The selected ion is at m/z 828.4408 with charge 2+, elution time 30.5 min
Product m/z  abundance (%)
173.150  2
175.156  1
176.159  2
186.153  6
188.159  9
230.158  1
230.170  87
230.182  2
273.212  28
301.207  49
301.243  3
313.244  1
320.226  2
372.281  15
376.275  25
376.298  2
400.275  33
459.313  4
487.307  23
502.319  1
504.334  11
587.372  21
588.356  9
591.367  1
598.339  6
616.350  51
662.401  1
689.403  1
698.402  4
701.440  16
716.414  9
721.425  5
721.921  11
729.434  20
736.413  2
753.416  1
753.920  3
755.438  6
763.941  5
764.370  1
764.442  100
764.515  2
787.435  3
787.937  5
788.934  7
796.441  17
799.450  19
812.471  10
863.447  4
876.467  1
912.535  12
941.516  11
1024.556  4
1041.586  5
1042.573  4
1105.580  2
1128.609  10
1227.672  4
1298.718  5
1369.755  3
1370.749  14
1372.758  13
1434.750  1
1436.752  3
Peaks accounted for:
y1 +K(tmt)	376.275
y2 +Q	504.334
b1 +(tmt)-A	301.207
b2 +V	400.275
b3 +S	487.307
b4 +E	616.350
b5 +I	729.434
b6 +M(ox)	876.467
y3-CH4SO	587.372
y4-CH4SO	716.414
y5-CH4SO	863.447
y7-CH4SO	1105.580
b4-H2O	598.339
b6-CH4SO	812.471
b7-CH4SO	941.516
a1	273.212
a2	372.281
a3	459.313
a4	588.356
a5	701.440
parent-CH4SO++	796.441
whole tag	230.170
Rank 1: (tmt)-AVSEIM(ox)EM(ox)QK(tmt), probability 99%
PTMs: a TMT 6/10/11-plex tag on the N-terminus, oxidation on M6, oxidation on M8 and a TMT 6/10/11-plex tag on K10
Molecular formula: C64[13C]8H124N14[15N]2O23S2
Monoisotopic mass: 1654.8676 Da
Precursor error: -0.3 ppm
Bonds covered: 8 of 9
From protein: Inhibitor of nuclear factor kappa-B kinase-interacting protein (Ikbip, Q9DBZ1)
Location: 311-320
Measured neutral mass: 1654.867 Da
Order not fixed by the main ion series: E7-M8

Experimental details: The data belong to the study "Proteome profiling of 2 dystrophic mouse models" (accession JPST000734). Species of origin: Mus musculus. Experimental condition: strain: C57BL/6 background; material: tibialis anterior muscle; health: mixed: healthy and Duchenne muscular dystrophy models; multiplexed genotypes: wild type, mdx, mdx52 (3 mice each); fraction: IEF fraction 52. Protease for the digest: trypsin. Acquisition details: instrument Q Exactive, fragmentation HCD.